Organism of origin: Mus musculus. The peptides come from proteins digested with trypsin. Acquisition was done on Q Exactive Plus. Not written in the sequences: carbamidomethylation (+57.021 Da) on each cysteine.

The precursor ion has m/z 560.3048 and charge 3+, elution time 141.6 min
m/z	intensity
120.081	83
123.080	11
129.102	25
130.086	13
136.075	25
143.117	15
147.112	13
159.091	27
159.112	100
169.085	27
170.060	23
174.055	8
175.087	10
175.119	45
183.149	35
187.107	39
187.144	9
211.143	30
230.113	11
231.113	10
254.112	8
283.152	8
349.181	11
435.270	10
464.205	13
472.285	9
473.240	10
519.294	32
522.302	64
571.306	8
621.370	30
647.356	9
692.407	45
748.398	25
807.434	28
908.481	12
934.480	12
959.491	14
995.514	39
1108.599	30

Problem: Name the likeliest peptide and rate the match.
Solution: SVSSPLLSTDAVSFLR
Estimated confidence: confident

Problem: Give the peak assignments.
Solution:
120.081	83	Imm-F
123.080	11	?
129.102	25	?
130.086	13	?
136.075	25	?
143.117	15	?
147.112	13	?
159.091	27	?
159.112	100	a2
169.085	27	?
170.060	23	?
174.055	8	?
175.087	10	?
175.119	45	y1
183.149	35	internal-PL-CO
187.107	39	b2
187.144	9	?
211.143	30	internal-PL
230.113	11	?
231.113	10	?
254.112	8	?
283.152	8	?
349.181	11	?
435.270	10	y3
464.205	13	?
472.285	9	?
473.240	10	?
519.294	32	?
522.302	64	y4
571.306	8	b6
621.370	30	y5
647.356	9	?
692.407	45	y6
748.398	25	?
807.434	28	y7
908.481	12	y8
934.480	12	?
959.491	14	?
995.514	39	y9
1108.599	30	y10

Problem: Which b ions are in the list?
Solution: b2 and b6.

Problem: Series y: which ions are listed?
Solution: y1, y3, y4, y5, y6, y7, y8, y9 and y10.

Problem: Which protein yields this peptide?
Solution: Epidermal growth factor receptor kinase substrate 8-like protein 2 (Eps8l2, Q99K30), residues 369 to 384.

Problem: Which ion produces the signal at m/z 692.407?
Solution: The ion y6 gives the peak at m/z 692.407; it corresponds to the last 6 residues (AVSFLR), charge 1+.